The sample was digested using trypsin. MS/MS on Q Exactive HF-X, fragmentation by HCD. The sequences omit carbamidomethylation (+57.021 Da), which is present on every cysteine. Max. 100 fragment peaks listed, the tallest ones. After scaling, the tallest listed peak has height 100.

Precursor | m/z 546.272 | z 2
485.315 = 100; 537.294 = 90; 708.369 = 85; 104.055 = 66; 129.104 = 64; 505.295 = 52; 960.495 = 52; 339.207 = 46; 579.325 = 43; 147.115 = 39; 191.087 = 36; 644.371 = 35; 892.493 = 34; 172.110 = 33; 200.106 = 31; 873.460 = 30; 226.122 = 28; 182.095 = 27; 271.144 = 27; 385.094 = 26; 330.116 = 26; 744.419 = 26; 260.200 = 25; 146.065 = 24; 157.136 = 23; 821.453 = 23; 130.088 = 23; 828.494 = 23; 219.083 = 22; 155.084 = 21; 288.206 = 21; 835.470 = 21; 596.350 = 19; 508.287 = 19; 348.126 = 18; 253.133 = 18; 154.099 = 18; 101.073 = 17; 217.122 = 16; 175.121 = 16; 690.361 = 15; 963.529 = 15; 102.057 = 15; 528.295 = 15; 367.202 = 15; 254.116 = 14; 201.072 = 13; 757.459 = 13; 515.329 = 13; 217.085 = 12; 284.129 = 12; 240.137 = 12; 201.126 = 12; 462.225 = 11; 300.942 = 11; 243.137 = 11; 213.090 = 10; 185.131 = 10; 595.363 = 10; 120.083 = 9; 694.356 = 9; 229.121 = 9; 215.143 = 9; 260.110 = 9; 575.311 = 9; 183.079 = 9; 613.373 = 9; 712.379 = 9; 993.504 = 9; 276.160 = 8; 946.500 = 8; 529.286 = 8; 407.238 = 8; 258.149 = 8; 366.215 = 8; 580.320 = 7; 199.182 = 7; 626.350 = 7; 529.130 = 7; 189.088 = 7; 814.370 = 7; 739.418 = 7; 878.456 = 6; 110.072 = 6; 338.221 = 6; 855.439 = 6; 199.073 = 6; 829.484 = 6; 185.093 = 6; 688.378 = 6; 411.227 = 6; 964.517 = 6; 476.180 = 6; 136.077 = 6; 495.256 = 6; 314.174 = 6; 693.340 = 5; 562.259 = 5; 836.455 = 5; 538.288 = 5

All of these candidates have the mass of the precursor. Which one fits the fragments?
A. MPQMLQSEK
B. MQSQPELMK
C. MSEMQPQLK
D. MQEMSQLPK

MSEMQPQLK, choice C. Matched b and y ions: 3 for A, 4 for B, 9 for C and 4 for D.

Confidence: secure, 99%
Fragment ions:
- y1 +K, 147.115
- y2 +L, 260.200
- y4 +PQ, 485.315
- y5 +Q, 613.373
- y6 +M, 744.419
- y7 +E, 873.460
- y8 +S, 960.495
- b2 +MS, 219.083
- b3 +E, 348.126
- y1-H2O, 129.104
- y1-NH3, 130.088
- y5-NH3, 596.350
- b2-H2O, 201.072
- b3-H2O, 330.116
- a2, 191.087
- int. PQL, 339.207
- imm Q, 101.073
- imm E, 102.057
- imm M, 104.055
Likely co-fragmented peptide: QAAIEATM[Oxidation]LK (2+), giving b2 200.106, b3 271.144, y3 407.238, y4 508.287, y5 579.325, y6 708.369, y7 821.453, y8 892.493, y9 963.529